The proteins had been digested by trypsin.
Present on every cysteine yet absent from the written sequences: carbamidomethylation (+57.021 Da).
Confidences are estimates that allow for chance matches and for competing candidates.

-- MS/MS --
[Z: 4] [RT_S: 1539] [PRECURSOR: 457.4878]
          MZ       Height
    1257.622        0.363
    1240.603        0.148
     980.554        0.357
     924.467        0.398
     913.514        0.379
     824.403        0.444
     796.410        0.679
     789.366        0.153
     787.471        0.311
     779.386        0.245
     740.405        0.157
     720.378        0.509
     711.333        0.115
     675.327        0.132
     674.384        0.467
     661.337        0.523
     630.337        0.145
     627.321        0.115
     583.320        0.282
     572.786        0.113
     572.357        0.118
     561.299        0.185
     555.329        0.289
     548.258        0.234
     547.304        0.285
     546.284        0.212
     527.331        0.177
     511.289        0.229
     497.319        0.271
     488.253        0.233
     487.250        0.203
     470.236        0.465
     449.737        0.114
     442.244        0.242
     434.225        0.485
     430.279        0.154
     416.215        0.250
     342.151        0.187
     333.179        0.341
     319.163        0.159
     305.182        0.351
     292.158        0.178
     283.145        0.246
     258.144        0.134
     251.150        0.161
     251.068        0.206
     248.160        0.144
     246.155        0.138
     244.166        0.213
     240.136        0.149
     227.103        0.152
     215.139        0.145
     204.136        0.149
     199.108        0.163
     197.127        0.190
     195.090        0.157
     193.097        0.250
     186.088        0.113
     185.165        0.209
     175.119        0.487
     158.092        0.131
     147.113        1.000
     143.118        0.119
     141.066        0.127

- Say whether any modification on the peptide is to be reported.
  Negative.

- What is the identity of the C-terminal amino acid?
  K = lysine.

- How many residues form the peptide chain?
  It has 16 residues.

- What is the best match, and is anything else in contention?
    LVRGEQGYGFHLHGEK - 99%

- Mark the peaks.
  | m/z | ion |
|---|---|
| 147.113 | y1 |
| 333.179 | y3 |
| 470.236 | y4 |
| 583.320 | y5 |
| 720.378 | y6 |
| 434.225 | y7^2+ |
| 924.467 | y8 |
| 572.786 | y10^2+ |
| 555.329 | b5 |
| 740.405 | b7 |
| 258.144 | y2-H2O |
| 185.165 | a2 |
| 527.331 | a5 |
| 442.244 | VRGE internal |
Probably co-isolated: LNRYNYIEGTK (3+, m/z 457.57): y2 248.160, y3 305.182, b5 661.337, b6 824.403, y10 1257.622